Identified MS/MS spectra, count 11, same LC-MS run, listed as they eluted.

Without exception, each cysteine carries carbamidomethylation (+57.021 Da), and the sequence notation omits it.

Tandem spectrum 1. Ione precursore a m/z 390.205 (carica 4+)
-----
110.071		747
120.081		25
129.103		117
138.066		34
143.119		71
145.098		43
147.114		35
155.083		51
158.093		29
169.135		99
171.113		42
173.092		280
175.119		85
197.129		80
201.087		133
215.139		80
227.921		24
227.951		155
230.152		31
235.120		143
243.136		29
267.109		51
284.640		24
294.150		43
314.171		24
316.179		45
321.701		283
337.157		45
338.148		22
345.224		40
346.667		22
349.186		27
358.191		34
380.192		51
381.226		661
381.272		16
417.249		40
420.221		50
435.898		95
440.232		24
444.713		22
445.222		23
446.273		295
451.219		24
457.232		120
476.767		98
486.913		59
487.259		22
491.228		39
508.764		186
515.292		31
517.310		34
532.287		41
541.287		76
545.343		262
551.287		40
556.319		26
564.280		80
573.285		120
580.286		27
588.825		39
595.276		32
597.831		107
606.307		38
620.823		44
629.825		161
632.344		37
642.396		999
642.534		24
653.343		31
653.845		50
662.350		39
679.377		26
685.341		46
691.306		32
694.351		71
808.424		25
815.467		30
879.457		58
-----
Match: VAEIEHAEKEKM(+15.99)K (confidence 99%)
Fragment matches: 110.071 [Imm-H] | 129.103 [y1-18] | 143.119 [a2] | 147.114 [y1] | 171.113 [b2] | 230.152 [y2-64] | 294.150 [y2] | 314.171 [int AEI] | 338.148 [int EHA] | 380.192 [int IEH] | 420.221 [y10^3+] | 440.232 [y7^2+] | 476.767 [y8-64^2+] | 486.913 [y12^3+] | 508.764 [y8^2+] | 541.287 [y9-64^2+] | 551.287 [y4] | 564.280 [y9-18^2+] | 573.285 [y9^2+] | 597.831 [y10-64^2+] | 620.823 [y10-18^2+] | 629.825 [y10^2+] | 662.350 [y5-17] | 679.377 [y5] | 685.341 [y11-18^2+] | 694.351 [y11^2+] | 808.424 [y6] | 815.467 [y7-64] | 879.457 [y7]

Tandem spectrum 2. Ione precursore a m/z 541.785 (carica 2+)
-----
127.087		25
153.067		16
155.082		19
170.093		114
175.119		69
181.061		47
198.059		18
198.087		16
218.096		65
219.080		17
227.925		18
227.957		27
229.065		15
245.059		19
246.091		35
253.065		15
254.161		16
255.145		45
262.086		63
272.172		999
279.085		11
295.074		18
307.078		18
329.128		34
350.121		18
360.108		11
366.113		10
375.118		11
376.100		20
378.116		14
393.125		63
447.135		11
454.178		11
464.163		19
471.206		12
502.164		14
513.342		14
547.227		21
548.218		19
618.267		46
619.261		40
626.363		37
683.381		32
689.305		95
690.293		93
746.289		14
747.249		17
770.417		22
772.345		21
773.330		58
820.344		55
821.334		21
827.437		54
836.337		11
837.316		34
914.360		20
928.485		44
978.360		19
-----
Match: GPTGSGPGPTVR (confidence 90%)
Fragment matches: 127.087 [a2] | 155.082 [b2] | 175.119 [y1] | 626.363 [y6] | 683.381 [y7] | 770.417 [y8] | 827.437 [y9] | 928.485 [y10]
Likely also present: NM(+15.99)MAACDPR (2+, m/z 541.22): 262.086 [b2] | 272.172 [y2] | 393.125 [b3] | 464.163 [b4] | 547.227 [y4] | 618.267 [y5] | 689.305 [y6] | 820.344 [y7]

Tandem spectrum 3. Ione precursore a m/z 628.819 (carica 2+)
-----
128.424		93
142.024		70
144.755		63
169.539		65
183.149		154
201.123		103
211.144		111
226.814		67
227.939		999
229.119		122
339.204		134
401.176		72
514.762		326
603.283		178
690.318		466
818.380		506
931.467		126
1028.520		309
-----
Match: VEPLQSGGGQER (confidence 90%)
Fragment matches: 183.149 [int PL-28] | 201.123 [a2] | 211.144 [int PL] | 229.119 [b2] | 339.204 [int PLQ] | 401.176 [y8-17^2+] | 514.762 [y10^2+] | 603.283 [y6] | 690.318 [y7] | 818.380 [y8] | 931.467 [y9] | 1028.520 [y10]

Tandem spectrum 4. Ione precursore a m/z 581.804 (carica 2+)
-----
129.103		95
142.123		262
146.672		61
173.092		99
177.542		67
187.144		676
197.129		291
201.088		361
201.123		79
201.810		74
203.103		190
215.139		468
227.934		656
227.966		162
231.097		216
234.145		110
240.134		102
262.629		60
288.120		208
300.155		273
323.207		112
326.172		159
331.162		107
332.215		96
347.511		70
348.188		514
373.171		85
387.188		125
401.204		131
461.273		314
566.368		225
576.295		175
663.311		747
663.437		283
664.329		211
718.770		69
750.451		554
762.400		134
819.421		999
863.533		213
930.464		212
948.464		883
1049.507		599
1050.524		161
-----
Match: ITEGVSDINSK (confidence 99%)
Fragment matches: 129.103 [y1-18] | 187.144 [a2] | 197.129 [b2-18] | 203.103 [int TE-28] | 215.139 [b2] | 231.097 [int TE] | 234.145 [y2] | 288.120 [int TEG] | 326.172 [b3-18] | 331.162 [y3-17] | 348.188 [y3] | 373.171 [int EGVS] | 387.188 [int TEGV] | 401.204 [b4] | 461.273 [y4] | 576.295 [y5] | 762.400 [y7] | 819.421 [y8] | 948.464 [y9] | 1049.507 [y10]

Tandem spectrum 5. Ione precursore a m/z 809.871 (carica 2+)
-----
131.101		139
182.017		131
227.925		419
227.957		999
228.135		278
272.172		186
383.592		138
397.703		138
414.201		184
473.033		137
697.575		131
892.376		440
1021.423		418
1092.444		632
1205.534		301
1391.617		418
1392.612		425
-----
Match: VQGELAESNCGAMPR (confidence 90%)
Fragment matches: 228.135 [b2] | 272.172 [y2] | 414.201 [b4] | 892.376 [y8] | 1021.423 [y9] | 1092.444 [y10] | 1205.534 [y11] | 1391.617 [y13] | 1392.612 [y13 iso1]

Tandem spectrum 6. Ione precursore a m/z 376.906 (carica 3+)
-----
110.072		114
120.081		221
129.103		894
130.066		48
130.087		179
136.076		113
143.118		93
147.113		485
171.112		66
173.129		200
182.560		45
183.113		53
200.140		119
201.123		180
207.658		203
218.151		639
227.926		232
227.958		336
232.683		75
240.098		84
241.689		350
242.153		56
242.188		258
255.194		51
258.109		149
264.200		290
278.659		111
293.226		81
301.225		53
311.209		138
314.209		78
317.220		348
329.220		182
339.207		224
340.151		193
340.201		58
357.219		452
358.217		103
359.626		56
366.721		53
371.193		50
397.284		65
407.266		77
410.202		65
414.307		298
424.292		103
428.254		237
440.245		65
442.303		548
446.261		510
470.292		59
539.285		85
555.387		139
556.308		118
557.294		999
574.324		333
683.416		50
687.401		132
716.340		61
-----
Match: LKSIIQEVAK (confidence 99%)
Fragment matches: 129.103 [y1-18] | 130.087 [y1-17] | 143.118 [int VA-28] | 147.113 [y1] | 171.112 [int VA] | 200.140 [y2-18] | 201.123 [y2-17] | 218.151 [y2] | 240.098 [int QE-18] | 242.153 [int IQ] | 242.188 [b2] | 258.109 [int QE] | 278.659 [y5-18^2+] | 301.225 [a3] | 311.209 [b3-18] | 314.209 [int SII] | 317.220 [y3] | 329.220 [b3] | 371.193 [int IQE] | 414.307 [a4] | 424.292 [b4-18] | 428.254 [y4-18] | 442.303 [b4] | 446.261 [y4] | 555.387 [b5] | 556.308 [y5-18] | 557.294 [y5-17] | 574.324 [y5] | 687.401 [y6]

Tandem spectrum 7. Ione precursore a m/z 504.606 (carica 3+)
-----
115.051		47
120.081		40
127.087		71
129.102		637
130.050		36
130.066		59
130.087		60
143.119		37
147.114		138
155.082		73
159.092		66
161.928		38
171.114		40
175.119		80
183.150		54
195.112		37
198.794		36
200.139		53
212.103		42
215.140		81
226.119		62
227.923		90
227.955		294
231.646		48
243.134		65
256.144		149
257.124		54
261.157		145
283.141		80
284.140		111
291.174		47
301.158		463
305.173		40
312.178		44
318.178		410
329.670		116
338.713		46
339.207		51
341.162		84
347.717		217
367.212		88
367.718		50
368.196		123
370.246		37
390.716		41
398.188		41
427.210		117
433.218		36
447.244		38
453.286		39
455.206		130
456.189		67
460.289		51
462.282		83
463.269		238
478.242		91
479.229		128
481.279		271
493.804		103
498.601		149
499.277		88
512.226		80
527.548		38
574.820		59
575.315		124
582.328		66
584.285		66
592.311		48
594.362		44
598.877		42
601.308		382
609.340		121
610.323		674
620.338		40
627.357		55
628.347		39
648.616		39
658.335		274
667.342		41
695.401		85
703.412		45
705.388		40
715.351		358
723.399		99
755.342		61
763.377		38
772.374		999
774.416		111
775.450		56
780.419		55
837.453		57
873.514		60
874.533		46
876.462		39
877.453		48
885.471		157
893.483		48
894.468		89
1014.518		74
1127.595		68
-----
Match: QGAKLELGGGPWGNK (confidence 99%)
Fragment matches: 115.051 [int GG] | 127.087 [int GP-28] | 129.102 [y1-18] | 130.087 [y1-17] | 143.119 [int LG-28] | 147.114 [y1] | 155.082 [int GP] | 159.092 [Imm-W] | 171.114 [int LG] | 200.139 [int AK] | 212.103 [int GGP] | 215.140 [int LE-28] | 243.134 [int LE] | 256.144 [int PW-28] | 257.124 [b3] | 261.157 [y2] | 284.140 [int PW] | 301.158 [y5^2+] | 305.173 [b6-18^2+] | 318.178 [y3] | 329.670 [y6^2+] | 341.162 [int GPW] | 367.212 [b4-18] | 368.196 [b4-17] | 370.246 [int GAKL] | 390.716 [b8-17^2+] | 447.244 [b10-18^2+] | 455.206 [int PWGN] | 481.279 [b5-17] | 498.601 [p-18^3+] | 584.285 [y5-17] | 601.308 [y5] | 609.340 [b6-18] | 610.323 [b6-17] | 627.357 [b6] | 628.347 [y12^2+] | 658.335 [y6] | 715.351 [y7] | 723.399 [b7-17] | 755.342 [y8-17] | 772.374 [y8] | 780.419 [b8-17] | 837.453 [b9-17] | 885.471 [y9] | 893.483 [b10-18] | 894.468 [b10-17] | 1014.518 [y10] | 1127.595 [y11]

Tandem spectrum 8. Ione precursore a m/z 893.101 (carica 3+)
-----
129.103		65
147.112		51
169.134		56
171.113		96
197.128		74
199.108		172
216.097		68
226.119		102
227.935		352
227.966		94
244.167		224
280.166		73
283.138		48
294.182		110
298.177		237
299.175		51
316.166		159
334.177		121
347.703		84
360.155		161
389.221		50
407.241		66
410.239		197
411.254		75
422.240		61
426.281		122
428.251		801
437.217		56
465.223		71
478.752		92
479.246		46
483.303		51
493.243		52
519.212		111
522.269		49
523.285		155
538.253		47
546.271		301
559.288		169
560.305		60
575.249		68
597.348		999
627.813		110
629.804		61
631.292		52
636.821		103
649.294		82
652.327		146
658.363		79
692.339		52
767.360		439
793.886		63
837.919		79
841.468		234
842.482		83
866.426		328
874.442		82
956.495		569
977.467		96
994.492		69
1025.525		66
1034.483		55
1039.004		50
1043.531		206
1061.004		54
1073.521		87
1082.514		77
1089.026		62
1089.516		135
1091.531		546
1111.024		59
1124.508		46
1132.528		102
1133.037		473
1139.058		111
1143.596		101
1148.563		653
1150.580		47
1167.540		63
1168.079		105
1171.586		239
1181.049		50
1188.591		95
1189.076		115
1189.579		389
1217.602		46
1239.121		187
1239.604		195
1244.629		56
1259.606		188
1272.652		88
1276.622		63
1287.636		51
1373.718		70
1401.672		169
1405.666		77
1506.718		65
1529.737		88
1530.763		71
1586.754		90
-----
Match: ARVVGNPFDSQTEQGPQVDETQFK (confidence 99%)
Fragment matches: 129.103 [y1-18] | 147.112 [y1] | 216.097 [int SQ] | 226.119 [int PQ] | 283.138 [int QGP] | 294.182 [y2] | 299.175 [b6^2+] | 347.703 [b7^2+] | 360.155 [int PFD] | 422.240 [y3] | 426.281 [b4] | 478.752 [b9^2+] | 483.303 [b5] | 522.269 [b10^2+] | 523.285 [y4] | 546.271 [y9^2+] | 575.249 [int PFDSQ] | 597.348 [b6] | 627.813 [b12-18^2+] | 629.804 [y11-18^2+] | 636.821 [b12^2+] | 652.327 [y5] | 692.339 [b13-18^2+] | 767.360 [y6] | 793.886 [b15^2+] | 841.468 [b8] | 866.426 [y7] | 956.495 [b9] | 977.467 [y8-17] | 994.492 [y8] | 1025.525 [b10-18] | 1043.531 [b10] | 1073.521 [y9-18] | 1091.531 [y9] | 1143.596 [a11] | 1148.563 [y10] | 1167.540 [y21-17^2+] | 1171.586 [b11] | 1259.606 [y11-17] | 1272.652 [b12] | 1276.622 [y11] | 1401.672 [b13] | 1405.666 [y12] | 1506.718 [y13] | 1529.737 [b14] | 1586.754 [b15]

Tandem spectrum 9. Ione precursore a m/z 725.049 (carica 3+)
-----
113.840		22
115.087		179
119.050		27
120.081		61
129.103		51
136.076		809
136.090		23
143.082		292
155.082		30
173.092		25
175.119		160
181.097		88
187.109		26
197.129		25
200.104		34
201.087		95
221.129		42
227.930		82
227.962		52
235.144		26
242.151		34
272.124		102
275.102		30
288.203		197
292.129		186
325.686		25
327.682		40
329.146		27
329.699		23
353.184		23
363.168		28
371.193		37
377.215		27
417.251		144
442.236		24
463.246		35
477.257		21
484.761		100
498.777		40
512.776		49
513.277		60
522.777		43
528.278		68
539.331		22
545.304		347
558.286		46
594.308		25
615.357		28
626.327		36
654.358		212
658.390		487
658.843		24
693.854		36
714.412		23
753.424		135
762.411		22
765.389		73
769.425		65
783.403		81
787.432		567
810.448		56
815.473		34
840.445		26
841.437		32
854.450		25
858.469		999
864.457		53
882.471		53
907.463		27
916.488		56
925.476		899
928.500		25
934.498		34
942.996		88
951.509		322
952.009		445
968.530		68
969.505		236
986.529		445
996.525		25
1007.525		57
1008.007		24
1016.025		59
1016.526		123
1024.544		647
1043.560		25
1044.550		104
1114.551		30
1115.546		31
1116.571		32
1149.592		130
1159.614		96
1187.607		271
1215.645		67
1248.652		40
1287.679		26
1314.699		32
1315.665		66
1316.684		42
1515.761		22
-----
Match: AAEPTRLADVYQAELQELR (confidence 99%)
Fragment matches: 115.087 [a2] | 136.076 [Imm-Y] | 136.090 [y2-17^2+] | 143.082 [b2] | 173.092 [int AE-28] | 175.119 [y1] | 200.104 [int QA] | 201.087 [int AE] | 242.151 [int LQ] | 272.124 [b3] | 288.203 [y2] | 292.129 [int YQ] | 329.146 [int QAE] | 329.699 [y5^2+] | 353.184 [int ELQ-18] | 363.168 [int YQA] | 371.193 [int ELQ] | 417.251 [y3] | 463.246 [b9^2+] | 484.761 [y8-18^2+] | 512.776 [b10^2+] | 513.277 [b10^2+ iso1] | 528.278 [y4-17] | 539.331 [int PTRLA] | 545.304 [y4] | 594.308 [b11^2+] | 626.327 [b6] | 654.358 [int PTRLAD] | 658.390 [y5] | 693.854 [b13^2+] | 769.425 [y6-18] | 787.432 [y6] | 810.448 [b8] | 841.437 [y7-17] | 858.469 [y7] | 907.463 [b9-18] | 925.476 [b9] | 942.996 [y16-17^2+] | 951.509 [y16^2+] | 952.009 [y16^2+ iso1] | 969.505 [y8-17] | 986.529 [y8] | 1007.525 [b10-17] | 1016.025 [y17^2+] | 1016.526 [y17^2+ iso1] | 1024.544 [b10] | 1149.592 [y9] | 1159.614 [a11] | 1187.607 [b11] | 1248.652 [y10] | 1287.679 [a12] | 1315.665 [b12]

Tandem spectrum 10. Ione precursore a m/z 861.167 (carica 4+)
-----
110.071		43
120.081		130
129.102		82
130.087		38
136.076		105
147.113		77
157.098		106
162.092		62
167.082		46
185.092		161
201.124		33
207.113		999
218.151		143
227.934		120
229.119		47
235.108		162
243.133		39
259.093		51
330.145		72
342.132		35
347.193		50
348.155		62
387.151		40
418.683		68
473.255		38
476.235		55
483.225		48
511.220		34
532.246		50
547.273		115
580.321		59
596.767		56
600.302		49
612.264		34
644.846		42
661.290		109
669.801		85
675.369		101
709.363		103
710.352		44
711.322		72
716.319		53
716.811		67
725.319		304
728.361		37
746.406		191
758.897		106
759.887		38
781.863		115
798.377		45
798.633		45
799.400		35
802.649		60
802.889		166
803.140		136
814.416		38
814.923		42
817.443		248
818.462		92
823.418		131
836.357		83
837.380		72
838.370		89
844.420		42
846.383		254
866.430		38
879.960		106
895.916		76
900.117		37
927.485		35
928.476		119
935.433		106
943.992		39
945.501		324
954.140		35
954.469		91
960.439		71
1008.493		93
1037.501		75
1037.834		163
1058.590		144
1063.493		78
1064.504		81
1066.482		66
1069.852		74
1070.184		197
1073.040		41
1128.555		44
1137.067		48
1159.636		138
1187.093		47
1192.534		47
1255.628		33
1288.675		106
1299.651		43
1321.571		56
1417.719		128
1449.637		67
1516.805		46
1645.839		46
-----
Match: SFPSYYTSHVQEEQIEVEETIQAAKAEEAK (confidence 99%)
Fragment matches: 110.071 [Imm-H] | 120.081 [Imm-F] | 129.102 [y1-18] | 130.087 [y1-17] | 136.076 [Imm-Y] | 147.113 [y1] | 157.098 [int PS-28] | 167.082 [int PS-18] | 185.092 [int PS] | 201.124 [y2-17] | 207.113 [a2] | 218.151 [y2] | 229.119 [int EV] | 235.108 [b2] | 243.133 [int IE] | 259.093 [int EE] | 330.145 [int PSY-18] | 347.193 [y3] | 348.155 [int PSY] | 387.151 [int QEE] | 473.255 [y9^2+] | 476.235 [y4] | 511.220 [int PSYY] | 547.273 [y5] | 580.321 [y11^2+] | 612.264 [int PSYYT] | 644.846 [y12^2+] | 675.369 [y6] | 709.363 [y13^2+] | 746.406 [y7] | 758.897 [y14^2+] | 814.416 [y15-18^2+] | 814.923 [y15-18^2+ iso1] | 817.443 [y8] | 823.418 [y15^2+] | 879.960 [y16^2+] | 927.485 [y9-18] | 928.476 [y9-17] | 943.992 [y17^2+] | 945.501 [y9] | 954.140 [y25^3+] | 954.469 [y25^3+ iso1] | 1037.501 [y27^3+] | 1037.834 [y27^3+ iso1] | 1058.590 [y10] | 1069.852 [y28^3+] | 1070.184 [y28^3+ iso1] | 1073.040 [y19^2+] | 1128.555 [y20-17^2+] | 1137.067 [y20^2+] | 1159.636 [y11] | 1192.534 [b20^2+] | 1288.675 [y12] | 1417.719 [y13] | 1645.839 [y15]

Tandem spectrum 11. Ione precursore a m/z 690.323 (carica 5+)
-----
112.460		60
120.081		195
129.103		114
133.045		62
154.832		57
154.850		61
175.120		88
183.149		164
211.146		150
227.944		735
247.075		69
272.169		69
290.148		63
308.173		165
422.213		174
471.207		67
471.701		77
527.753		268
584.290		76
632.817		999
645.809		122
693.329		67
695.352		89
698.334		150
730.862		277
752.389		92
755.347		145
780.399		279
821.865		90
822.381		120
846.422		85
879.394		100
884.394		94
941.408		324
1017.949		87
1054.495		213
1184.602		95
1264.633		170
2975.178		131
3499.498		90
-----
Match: AVHGKDGKDYIFEVMDCSMPLIGEHQAEDR (confidence 99%)
Fragment matches: 120.081 [Imm-F] | 133.045 [Imm-C(cam)] | 175.120 [y1] | 183.149 [int PL-28] | 211.146 [int PL] | 247.075 [int MD] | 290.148 [y2] | 308.173 [b3] | 422.213 [y11^3+] | 471.207 [y8^2+] | 527.753 [y9^2+] | 584.290 [y10^2+] | 632.817 [y11^2+] | 698.334 [y12^2+] | 730.862 [b13^2+] | 755.347 [y6] | 780.399 [b14^2+] | 821.865 [y14^2+] | 879.394 [y15^2+] | 884.394 [y7] | 941.408 [y8] | 1017.949 [b18-18^2+] | 1054.495 [y9] | 1184.602 [b11] | 1264.633 [y11]

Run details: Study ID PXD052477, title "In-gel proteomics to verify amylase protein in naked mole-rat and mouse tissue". The study's record names Mus musculus and Heterocephalus glaber. Experimental condition: extract: in-gel tryptic digest. Protease for the digest: trypsin. MS instrument: Orbitrap Exploris 480 | fragmentation: HCD.